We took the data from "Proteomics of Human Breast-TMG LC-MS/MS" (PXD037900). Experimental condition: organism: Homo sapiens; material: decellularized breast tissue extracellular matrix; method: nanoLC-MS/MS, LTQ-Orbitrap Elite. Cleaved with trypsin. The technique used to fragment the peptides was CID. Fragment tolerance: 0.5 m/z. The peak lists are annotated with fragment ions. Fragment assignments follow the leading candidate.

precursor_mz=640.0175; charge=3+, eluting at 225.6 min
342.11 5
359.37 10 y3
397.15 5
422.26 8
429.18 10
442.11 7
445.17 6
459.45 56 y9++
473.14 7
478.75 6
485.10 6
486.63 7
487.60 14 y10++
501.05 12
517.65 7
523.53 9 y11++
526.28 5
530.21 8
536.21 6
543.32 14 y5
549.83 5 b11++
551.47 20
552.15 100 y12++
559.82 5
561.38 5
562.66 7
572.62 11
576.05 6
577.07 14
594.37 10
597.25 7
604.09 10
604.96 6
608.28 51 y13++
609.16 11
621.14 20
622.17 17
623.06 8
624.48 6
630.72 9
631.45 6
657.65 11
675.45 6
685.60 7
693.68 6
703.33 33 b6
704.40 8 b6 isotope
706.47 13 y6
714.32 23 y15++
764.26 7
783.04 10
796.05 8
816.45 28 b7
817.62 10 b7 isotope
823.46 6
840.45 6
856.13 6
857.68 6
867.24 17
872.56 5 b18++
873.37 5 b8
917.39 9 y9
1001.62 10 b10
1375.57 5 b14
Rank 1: EFDVLVIGAGPGGYIAAIR (confidence 99%)
Modifications: none | Molecular formula: C89H140N22O25 | Error: -2.8 ppm | Cleavages seen: 11 of 18 | Neutral mass: 1917.031 Da | Residues the ladder does not order: E1-V4, L5-V6, I15-A16, A17-I18